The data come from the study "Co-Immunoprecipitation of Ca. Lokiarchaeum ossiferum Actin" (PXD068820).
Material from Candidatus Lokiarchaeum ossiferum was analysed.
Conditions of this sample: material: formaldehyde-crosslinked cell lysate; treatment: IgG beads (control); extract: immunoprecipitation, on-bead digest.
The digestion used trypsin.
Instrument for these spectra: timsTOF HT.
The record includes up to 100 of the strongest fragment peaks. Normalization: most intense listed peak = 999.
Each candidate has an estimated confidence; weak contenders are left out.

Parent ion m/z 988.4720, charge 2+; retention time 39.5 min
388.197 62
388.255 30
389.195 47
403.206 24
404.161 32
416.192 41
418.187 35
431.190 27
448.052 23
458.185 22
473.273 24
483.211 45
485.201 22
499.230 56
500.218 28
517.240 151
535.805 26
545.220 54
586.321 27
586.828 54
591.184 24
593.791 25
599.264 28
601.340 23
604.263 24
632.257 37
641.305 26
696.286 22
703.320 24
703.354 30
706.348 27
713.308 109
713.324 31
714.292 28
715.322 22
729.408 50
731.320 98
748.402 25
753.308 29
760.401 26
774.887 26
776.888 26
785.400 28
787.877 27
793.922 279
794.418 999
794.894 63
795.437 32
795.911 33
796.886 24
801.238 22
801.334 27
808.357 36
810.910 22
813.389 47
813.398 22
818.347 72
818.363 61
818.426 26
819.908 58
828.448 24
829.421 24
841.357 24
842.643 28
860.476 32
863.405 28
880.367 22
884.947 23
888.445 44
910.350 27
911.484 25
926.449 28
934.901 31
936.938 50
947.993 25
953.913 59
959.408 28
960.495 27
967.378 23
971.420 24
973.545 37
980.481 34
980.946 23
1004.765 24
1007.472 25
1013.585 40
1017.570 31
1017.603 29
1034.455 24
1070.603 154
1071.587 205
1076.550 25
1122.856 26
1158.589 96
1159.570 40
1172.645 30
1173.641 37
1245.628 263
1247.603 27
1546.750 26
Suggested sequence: SNDIDSVSPTDSEIQQLK, probable
Modifications: none | Error: -4.4 ppm | Matched intensity: 17% | Cleavages seen: 7 of 17 | From protein: Glycerol-3-phosphate dehydrogenase (NEF87_000813, A0ABY6HLY9) | Protein positions: 275-292 | Protein's organism: Candidatus Lokiarchaeum
Identified fragments: y3 (388.255), b5 (545.220), b6 (632.257), a7 (703.320), b7-H2O (713.308), b7-NH3 (714.292), b7 (731.320), b8-NH3 (801.334), b8 (818.347), y7-NH3 (828.448), y8 (960.495), y10 (1158.589), y11 (1245.628), y14 (1546.750)